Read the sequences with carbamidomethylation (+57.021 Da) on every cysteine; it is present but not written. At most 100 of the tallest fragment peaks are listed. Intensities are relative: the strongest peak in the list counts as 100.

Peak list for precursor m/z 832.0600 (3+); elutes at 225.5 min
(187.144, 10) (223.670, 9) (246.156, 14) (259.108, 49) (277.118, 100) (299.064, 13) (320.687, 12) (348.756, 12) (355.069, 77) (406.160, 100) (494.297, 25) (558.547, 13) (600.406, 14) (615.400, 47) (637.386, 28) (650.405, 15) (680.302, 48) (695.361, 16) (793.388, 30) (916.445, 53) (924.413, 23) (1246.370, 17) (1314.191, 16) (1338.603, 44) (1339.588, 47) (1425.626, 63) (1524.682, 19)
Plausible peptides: {"[Acetyl]-SFEVTGPPLVSPWMMLSMSEAR": "probable, 90%"}
Formula: C111H172N26O33S3
Monoisotopic mass: 2493.1742 Da
Precursor error: -6.4 ppm
Cleavages seen: 9 of 21
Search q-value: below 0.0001
Neutral mass: 2493.158 Da
Order taken from the database: S1-F2, V4-G6, P7-L9, P12-M15, S17-E20, A21-R22
Interpreted peaks:
246.156  y2
680.302  y6
793.388  y7
1338.603  y11
1425.626  y12
1524.682  y13
916.445  y16++
277.118  b2
406.160  b3
259.108  b2-H2O
494.297  internal PPLVS

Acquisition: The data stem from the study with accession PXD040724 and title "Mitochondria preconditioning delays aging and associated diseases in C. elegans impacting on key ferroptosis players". The sample material stems from Caenorhabditis elegans. Sample conditions: material: whole worms; extract: tryptic digest of worm lysate. The protease here was trypsin. Acquisition instrument: Q Exactive.